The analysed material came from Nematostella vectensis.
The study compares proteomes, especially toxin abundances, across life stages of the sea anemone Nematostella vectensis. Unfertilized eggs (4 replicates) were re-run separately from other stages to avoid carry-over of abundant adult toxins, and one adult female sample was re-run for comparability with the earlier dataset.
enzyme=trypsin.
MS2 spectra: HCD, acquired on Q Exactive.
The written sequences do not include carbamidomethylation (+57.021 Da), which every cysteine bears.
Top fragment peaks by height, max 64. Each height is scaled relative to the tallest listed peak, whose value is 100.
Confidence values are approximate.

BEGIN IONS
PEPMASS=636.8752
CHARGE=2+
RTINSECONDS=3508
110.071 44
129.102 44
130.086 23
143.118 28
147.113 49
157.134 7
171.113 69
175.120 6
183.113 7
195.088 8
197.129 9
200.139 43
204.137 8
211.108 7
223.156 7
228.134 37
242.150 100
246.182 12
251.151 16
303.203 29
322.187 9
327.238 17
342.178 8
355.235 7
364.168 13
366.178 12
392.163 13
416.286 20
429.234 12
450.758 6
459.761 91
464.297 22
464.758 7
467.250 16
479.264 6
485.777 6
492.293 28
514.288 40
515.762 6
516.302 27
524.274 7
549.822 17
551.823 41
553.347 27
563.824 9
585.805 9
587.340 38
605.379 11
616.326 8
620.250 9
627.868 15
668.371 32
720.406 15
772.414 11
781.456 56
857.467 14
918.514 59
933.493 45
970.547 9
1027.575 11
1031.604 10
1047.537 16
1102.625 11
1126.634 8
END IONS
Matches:
1) VAALHLDHLGVK, probability 0.99
Molecular formula: C58H97N17O15 | Precursor mass error: +0.7 ppm | Bonds covered: 11 of 11 | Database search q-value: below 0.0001 | Organism: Nematostella vectensis | Neutral mass: 1271.736 Da
Peak labels: y1+ = 147.113, y2+ = 246.182, y3+ = 303.203, y4+ = 416.286, y5+ = 553.347, y6+ = 668.371, y7+ = 781.456, y8+ = 918.514, y8++ = 459.761, y9+ = 1031.604, y9++ = 516.302, y10+ = 1102.625, y10++ = 551.823, y11++ = 587.340, b2+ = 171.113, b3+ = 242.150, b4+ = 355.235, b5+ = 492.293, b6+ = 605.379, b7+ = 720.406, b8+ = 857.467, b8++ = 429.234, b9+ = 970.547, b9++ = 485.777, b10+ = 1027.575, b10++ = 514.288, b11+ = 1126.634, b11++ = 563.824, y1-H2O+ = 129.102, y1-NH3+ = 130.086, y8-H2O++ = 450.758, a2+ = 143.118, a4+ = 327.238, a5+ = 464.297, prec-H2O++ = 627.868, int(LH-CO) = 223.156, int(LH) = 251.151, int(ALH) = 322.187, int(HLD) = 366.178, int(LHLD) = 479.264, imm H = 110.071